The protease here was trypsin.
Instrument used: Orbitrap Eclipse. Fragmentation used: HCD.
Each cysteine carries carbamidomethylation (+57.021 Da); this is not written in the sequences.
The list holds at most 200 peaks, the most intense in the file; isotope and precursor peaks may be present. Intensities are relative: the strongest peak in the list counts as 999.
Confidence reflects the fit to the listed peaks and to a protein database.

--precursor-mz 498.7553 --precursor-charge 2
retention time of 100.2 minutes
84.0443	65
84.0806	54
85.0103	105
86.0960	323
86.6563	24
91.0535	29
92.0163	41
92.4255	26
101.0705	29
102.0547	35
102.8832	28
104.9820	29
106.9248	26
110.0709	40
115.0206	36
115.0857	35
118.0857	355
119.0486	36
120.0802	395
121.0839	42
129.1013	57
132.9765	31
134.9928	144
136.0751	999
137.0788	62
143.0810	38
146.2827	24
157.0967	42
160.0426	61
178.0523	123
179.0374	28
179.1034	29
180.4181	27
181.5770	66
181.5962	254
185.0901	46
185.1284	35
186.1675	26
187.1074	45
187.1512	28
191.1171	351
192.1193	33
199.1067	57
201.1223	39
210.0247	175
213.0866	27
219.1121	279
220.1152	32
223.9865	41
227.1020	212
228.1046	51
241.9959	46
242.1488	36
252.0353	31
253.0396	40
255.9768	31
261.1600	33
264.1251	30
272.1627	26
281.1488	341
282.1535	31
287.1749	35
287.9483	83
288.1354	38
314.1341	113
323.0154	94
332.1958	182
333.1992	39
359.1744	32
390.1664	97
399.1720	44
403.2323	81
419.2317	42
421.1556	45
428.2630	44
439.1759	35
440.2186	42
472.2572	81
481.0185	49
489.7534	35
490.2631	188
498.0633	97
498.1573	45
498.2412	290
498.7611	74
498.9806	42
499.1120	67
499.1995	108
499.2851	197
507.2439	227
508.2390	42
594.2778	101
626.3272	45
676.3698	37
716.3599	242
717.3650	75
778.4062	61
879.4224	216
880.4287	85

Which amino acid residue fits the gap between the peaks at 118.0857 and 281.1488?
The observed gap, 163.0631, agrees with the residue mass of tyrosine (Y), 163.0633.

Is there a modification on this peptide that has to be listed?
No reportable modification.

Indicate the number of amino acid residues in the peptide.
Residue count: 9.

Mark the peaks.
y1 +V = 118.0857; y2 +Y = 281.1488; y4 +PE = 507.2439; y5 +S = 594.2778; b2 +AF = 219.1121; b3 +L = 332.1958; b4 +A = 403.2323; b5 +S = 490.2631; b7 +PE = 716.3599; b8 +Y = 879.4224; b5-H2O = 472.2572; a2 = 191.1171; p-H2O++ = 489.7534; int(SP-CO) = 157.0967; int(SP) = 185.0901; int(LA) = 185.1284; int(PE-CO) = 199.1067; int(PE) = 227.1020; int(FL) = 261.1600; int(SPE) = 314.1341; int(PEY) = 390.1664; immonium E-H2O = 84.0443; immonium L/I = 86.0960; immonium E = 102.0547; immonium F = 120.0802; immonium Y = 136.0751; immonium F isotope = 121.0839; immonium Y isotope = 137.0788; a2 isotope = 192.1193; b2 isotope = 220.1152; int(PE) isotope = 228.1046; y2 isotope = 282.1535; b3 isotope = 333.1992; b7 isotope = 717.3650; b8 isotope = 880.4287

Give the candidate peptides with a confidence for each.
AFLASPEYV
Certainty: 98%
Other candidates: nothing close

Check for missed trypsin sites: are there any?
The peptide contains none.

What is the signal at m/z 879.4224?
m/z 879.4224 is identified as b8, representing the first 8 residues (AFLASPEY), charge 1+.

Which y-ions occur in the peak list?
y1, y2, y4 and y5.

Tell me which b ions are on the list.
b2, b3, b4, b5, b7 and b8.